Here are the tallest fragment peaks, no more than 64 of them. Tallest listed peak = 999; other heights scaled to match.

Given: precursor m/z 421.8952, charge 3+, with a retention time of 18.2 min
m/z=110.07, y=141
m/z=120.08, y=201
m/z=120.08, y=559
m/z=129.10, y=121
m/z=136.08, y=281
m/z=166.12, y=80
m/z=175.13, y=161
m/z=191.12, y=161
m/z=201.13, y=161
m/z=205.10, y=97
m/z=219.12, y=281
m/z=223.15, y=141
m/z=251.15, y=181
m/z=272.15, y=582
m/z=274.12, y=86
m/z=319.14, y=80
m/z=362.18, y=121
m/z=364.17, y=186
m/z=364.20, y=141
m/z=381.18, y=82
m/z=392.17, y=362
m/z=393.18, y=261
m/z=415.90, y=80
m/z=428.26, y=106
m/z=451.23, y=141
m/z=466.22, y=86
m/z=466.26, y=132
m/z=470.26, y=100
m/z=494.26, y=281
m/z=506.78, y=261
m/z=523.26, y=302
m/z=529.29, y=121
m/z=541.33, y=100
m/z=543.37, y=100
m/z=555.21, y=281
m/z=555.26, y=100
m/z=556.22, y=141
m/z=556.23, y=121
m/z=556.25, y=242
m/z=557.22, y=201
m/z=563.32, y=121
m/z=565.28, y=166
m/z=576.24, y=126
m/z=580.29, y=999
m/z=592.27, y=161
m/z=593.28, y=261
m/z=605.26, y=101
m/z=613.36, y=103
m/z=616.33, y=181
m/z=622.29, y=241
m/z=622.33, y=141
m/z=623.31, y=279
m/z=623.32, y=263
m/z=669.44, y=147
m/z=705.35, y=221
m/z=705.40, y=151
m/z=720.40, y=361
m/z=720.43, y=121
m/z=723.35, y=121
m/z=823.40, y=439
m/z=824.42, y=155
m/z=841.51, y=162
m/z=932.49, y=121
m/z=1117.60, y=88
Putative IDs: {"LKGELTGNFER": "very likely, 90%"}
PTMs: none
Matched intensity: 15%
Source protein: Annexin (T265_08893, A0A074Z7L5)
Taxon: Opisthorchis viverrini
Stretches of unproven order: L1-E4, F9-R11
What each peak is: 120.08 imm. F, 622.29 y5, 705.35 y6-H2O, 565.28 y4, 451.23 y3, 362.18 y6++, 723.35 y6, 428.26 b4, 541.33 b5, 415.90 p-H2O+++

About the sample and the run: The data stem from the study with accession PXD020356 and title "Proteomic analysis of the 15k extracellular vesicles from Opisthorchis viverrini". Species: Opisthorchis viverrini. Sample conditions: material: extracellular vesicles pelleting at 15,000 g (microvesicles); extract: EV cargo (luminal) proteins. The protein sample was treated with trypsin for digestion. Spectra were acquired on TripleTOF 6600.